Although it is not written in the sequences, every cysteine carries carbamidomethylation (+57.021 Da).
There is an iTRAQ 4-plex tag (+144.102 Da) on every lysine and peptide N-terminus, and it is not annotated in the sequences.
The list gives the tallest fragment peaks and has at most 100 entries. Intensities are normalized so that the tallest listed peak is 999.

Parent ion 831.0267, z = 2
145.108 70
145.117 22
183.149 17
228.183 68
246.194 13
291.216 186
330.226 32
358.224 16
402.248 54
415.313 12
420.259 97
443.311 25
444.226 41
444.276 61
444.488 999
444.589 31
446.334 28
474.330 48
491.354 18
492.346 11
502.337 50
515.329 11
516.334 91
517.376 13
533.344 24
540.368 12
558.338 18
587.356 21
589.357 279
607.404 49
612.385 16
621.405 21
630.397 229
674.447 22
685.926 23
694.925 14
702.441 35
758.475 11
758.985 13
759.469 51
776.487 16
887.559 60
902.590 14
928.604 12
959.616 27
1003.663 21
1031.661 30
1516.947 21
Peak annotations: y1 291.216, y2 420.259, y3 533.344, y4 630.397, y5 902.590, y6 959.616, b2 474.330, b3 589.357, b4 702.441, b5 759.469, b6 1031.661, b6²⁺ 516.334, b8²⁺ 621.405, b9²⁺ 685.926, y2-H2O 402.248, y3-H2O 515.329, y4-H2O 612.385, a2 446.334, a4 674.447, a6 1003.663, GK internal 330.226, IGK internal 443.311, IGKP internal 540.368, KDIG internal 558.338, whole tag 145.108
Interpretation: GKDIGKPIEK (99%)
Theoretical neutral mass: 1660.0371 Da
Precursor error: +1.1 ppm
Explained intensity: 48%
Protein: Endothelial differentiation-related factor 1 (EDF1, O60869)
Taxon: Homo sapiens
Measured neutral mass: 1660.039 Da

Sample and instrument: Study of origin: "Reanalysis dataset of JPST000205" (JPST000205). The sample was obtained from Homo sapiens. Quantitative proteomics comparing a metastatic clone of the colorectal cancer cell line HCT116 with its non-metastatic parent clone. Samples were iTRAQ 4-plex labelled (metastatic: 116/117. The sample: strain: HCT116; material: cells; health: colorectal cancer; itraq mix: metastatic clone (116, 117) vs non-metastatic parent clone (114, 115). The protease here was trypsin. The mass spectrometer used for acquisition was LTQ Orbitrap Velos.